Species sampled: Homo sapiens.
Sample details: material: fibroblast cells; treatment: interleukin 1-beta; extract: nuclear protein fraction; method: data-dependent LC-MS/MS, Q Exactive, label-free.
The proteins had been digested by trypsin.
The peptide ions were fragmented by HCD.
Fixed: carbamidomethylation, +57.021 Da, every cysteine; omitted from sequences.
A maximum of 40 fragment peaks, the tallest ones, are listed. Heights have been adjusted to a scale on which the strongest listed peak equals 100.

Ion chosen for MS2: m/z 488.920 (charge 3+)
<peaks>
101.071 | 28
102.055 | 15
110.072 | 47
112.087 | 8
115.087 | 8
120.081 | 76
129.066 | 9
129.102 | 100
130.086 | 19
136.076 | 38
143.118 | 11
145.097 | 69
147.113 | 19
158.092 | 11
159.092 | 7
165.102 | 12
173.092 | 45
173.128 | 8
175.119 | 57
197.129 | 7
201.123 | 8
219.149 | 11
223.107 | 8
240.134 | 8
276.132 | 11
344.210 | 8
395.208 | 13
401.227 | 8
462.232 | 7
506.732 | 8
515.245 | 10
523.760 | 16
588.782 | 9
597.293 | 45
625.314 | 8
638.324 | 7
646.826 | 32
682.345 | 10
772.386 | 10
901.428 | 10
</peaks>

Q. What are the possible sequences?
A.
  TAVFQEFSHSRR [90%]

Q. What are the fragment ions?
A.
m/z 120.081: imm. F
m/z 145.097: a2+
m/z 175.119: y1+
m/z 110.072: imm. H
m/z 597.293: y9++
m/z 173.092: b2+
m/z 646.826: y10++
m/z 101.071: imm. Q
m/z 523.760: y8++
m/z 102.055: imm. E
m/z 395.208: y6++
m/z 158.092: y1-NH3+
m/z 276.132: int. FQ
m/z 901.428: y7-NH3+
m/z 515.245: b9-H2O++
m/z 682.345: y11++
m/z 772.386: y6-NH3+
m/z 588.782: y9-NH3++
m/z 112.087: imm. R-NH3
m/z 401.227: y3-NH3+
m/z 625.314: y5-NH3+